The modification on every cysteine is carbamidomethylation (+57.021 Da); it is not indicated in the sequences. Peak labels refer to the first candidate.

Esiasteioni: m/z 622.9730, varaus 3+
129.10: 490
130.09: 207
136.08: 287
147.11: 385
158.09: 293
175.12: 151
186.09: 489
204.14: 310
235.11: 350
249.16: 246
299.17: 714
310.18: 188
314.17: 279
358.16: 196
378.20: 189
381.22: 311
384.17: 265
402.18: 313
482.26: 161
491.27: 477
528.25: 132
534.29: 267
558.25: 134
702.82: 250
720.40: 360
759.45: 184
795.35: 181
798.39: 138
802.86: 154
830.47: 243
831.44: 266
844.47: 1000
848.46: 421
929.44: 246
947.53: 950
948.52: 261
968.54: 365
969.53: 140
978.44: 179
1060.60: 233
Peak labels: y1 +K = 147.11, y1-H2O = 129.10, y1-NH3 = 130.09, b14-H2O++ = 795.35, immonium Y = 136.08
Match: LN[-17.0265]FSHGTHEYHAETIK
Confidence in the match: 0.25
Observed mass: 1865.897 Da

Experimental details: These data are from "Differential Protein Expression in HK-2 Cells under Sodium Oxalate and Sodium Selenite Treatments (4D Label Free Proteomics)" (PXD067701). Source organism: Homo sapiens. Sample details: strain: HK-2; material: cells. The protease here was trypsin. Instrument and fragmentation method: Q Exactive, HCD.